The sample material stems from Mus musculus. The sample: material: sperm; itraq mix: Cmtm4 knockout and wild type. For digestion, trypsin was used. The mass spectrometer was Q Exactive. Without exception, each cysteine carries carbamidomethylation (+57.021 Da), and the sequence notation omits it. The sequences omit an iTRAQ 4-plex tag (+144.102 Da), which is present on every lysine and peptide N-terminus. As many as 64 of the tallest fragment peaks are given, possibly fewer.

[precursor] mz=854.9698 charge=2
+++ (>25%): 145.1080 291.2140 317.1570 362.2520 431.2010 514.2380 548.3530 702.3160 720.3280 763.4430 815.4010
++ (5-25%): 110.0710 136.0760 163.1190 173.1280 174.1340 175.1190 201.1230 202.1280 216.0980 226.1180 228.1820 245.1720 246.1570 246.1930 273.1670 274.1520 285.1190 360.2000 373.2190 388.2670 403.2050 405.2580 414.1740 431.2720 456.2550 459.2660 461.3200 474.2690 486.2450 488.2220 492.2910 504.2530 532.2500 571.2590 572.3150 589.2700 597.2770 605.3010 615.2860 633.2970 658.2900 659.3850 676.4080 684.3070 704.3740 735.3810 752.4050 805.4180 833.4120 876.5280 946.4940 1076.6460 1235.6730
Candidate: EVTPVSSIPIETHR
Match confidence: probable, 90%
Modifications: only the fixed ones
Precursor error: -1.6 ppm
Intensity explained: 15%
Bonds covered: 5 of 13
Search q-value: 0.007
Observed mass: 1707.925 Da
Order not shown by the fragments: P4-I8, P9-H13
Matched peaks:
y(1): 175.1190
y(6): 752.4050
y(11): 1235.6730
b(1): 274.1520
b(2): 373.2190
b(3): 474.2690
y(6)-NH3: 735.3810
b(3)-H2O: 456.2550
a(1): 246.1570
imm. H: 110.0710
whole tag: 145.1080